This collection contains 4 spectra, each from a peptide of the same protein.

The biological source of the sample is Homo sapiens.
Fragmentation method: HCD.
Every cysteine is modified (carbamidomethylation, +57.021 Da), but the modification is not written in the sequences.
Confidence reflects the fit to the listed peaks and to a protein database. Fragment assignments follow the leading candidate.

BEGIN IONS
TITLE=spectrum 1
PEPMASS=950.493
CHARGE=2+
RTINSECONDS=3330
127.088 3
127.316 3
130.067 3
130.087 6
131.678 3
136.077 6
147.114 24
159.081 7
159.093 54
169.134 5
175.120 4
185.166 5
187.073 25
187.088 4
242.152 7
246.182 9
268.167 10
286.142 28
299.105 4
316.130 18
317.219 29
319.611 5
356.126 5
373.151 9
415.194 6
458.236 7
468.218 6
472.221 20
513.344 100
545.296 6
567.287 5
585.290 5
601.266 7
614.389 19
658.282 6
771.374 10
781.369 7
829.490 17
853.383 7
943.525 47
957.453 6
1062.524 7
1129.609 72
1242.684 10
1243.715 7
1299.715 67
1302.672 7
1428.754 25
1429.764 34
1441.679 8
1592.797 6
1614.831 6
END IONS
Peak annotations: 147.11 [y1+]; 246.18 [y2+]; 317.22 [y3+]; 513.34 [y5+]; 614.39 [y6+]; 829.49 [y8+]; 943.53 [y9+]; 1129.61 [y10+]; 1242.68 [y11+]; 1299.72 [y12+]; 1428.75 [y13+]; 1614.83 [y14+]; 187.07 [b2+]; 286.14 [b3+]; 472.22 [b4+]; 601.27 [b5+]; 658.28 [b6+]; 771.37 [b7+]; 957.45 [b8+]; 130.09 [y1-NH3+]; 268.17 [internal PVA]; 316.13 [internal WE]; 373.15 [internal WEG]; 159.09 [Imm-W]; 1429.76 [y13+ 13C]
Proposed peptide: GEVWEGLWNNTTPVAVK - 99%

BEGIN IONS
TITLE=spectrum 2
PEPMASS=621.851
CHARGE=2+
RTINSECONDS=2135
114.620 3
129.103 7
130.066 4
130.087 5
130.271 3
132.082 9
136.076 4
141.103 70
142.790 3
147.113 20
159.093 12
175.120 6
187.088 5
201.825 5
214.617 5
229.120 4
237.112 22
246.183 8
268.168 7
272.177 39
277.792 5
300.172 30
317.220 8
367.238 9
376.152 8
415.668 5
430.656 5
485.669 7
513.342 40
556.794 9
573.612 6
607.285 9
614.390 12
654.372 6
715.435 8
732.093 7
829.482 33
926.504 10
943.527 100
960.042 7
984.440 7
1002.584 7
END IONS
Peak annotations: 147.11 [y1+]; 246.18 [y2+]; 317.22 [y3+]; 513.34 [y5+]; 614.39 [y6+]; 715.44 [y7+]; 829.48 [y8+]; 943.53 [y9+]; 300.17 [b2+]; 129.10 [y1-H2O+]; 130.09 [y1-NH3+]; 926.50 [y9-NH3+]; 556.79 [y10-NH3++]; 272.18 [a2+]; 268.17 [internal PVA]; 367.24 [internal PVAV]; 159.09 [Imm-W]
Proposed peptide: LWNNTTPVAVK - 99%

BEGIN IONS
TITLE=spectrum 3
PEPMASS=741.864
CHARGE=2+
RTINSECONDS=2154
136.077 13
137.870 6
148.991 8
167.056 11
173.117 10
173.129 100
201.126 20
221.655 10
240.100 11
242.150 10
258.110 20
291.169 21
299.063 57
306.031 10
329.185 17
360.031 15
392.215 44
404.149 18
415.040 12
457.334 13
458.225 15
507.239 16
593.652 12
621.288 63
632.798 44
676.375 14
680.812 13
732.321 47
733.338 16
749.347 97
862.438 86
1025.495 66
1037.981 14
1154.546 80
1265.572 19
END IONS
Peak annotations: 291.17 [y3+]; 392.22 [y4+]; 507.24 [y5+]; 749.35 [y7+]; 1025.50 [y9+]; 1154.55 [y10+]; 201.13 [b2+]; 329.19 [b3+]; 458.23 [b4+]; 621.29 [b5+]; 862.44 [b7+]; 732.32 [y7-NH3+]; 1265.57 [y11-NH3+]; 632.80 [y11-H2O++]; 173.13 [a2+]; 733.34 [p-NH3++]; 240.10 [internal QE-H2O]; 242.15 [internal LQ]; 258.11 [internal QE]; 136.08 [Imm-Y]
Proposed peptide: SLQEYLQNDTGSK - 99%

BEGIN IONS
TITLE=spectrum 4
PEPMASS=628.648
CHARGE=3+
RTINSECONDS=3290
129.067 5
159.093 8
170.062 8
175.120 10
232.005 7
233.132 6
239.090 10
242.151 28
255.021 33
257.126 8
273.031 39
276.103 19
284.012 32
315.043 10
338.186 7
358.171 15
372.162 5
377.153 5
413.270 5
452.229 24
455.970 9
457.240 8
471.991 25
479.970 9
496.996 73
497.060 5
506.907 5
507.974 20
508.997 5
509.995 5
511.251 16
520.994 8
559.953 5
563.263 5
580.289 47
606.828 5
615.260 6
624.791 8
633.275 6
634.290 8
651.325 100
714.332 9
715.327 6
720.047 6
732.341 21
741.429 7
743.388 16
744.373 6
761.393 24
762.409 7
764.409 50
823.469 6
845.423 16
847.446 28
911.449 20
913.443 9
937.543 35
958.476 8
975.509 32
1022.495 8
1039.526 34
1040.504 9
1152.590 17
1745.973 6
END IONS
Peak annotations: 175.12 [y1+]; 338.19 [y2+]; 452.23 [y3+]; 580.29 [y4+]; 651.33 [y5+]; 764.41 [y6+]; 911.45 [y7+]; 1152.59 [y9+]; 276.10 [b3+]; 377.15 [b4+]; 633.28 [b7+]; 732.34 [b8+]; 845.42 [b9+]; 563.26 [y4-NH3+]; 847.45 [y7-CH4SO+]; 975.51 [y8-CH4SO+]; 615.26 [b7-H2O+]; 714.33 [b8-H2O+]; 257.13 [internal GAQ]
Proposed peptide: SGMTGAQVIQM[Oxidation]LAQNYR - 99%

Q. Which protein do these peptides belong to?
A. Tyrosine-protein kinase FRK (FRK, P42685).

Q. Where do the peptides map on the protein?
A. GEVWEGLWNNTTPVAVK (246-262), LWNNTTPVAVK (252-262), SLQEYLQNDTGSK (313-325), SGMTGAQVIQMLAQNYR (435-451).

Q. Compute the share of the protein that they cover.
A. 47 of its 505 residues (9%).